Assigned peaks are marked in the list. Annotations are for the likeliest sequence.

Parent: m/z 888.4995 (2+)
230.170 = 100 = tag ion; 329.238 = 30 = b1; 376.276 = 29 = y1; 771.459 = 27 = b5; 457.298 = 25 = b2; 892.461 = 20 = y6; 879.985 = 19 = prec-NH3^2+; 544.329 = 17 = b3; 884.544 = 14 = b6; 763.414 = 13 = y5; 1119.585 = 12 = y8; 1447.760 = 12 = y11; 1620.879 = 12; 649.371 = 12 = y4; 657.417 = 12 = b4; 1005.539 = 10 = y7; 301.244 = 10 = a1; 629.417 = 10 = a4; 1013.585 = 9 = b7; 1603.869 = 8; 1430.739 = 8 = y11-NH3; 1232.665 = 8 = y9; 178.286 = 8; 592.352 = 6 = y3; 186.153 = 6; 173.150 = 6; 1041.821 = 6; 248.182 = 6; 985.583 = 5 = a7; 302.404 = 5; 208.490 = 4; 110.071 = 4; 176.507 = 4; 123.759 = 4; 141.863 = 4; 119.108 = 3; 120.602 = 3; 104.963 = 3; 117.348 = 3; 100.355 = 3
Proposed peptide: [TMT6plex]-VQSLNLENGSEK[TMT6plex] (near certain, 99%)
Calculated monoisotopic mass: 1774.9831 Da
Precursor error: +0.8 ppm
Protein: Ataxin 3 (TRIP11, A0A8C0SU42)
Taxon: Canis lupus
Precursor neutral mass: 1774.984 Da

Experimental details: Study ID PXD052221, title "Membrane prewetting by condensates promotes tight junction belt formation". Species of origin: Canis lupus familiaris. The sample: strain: MDCK-II. Enzyme: trypsin. Instrument = Orbitrap Fusion Lumos.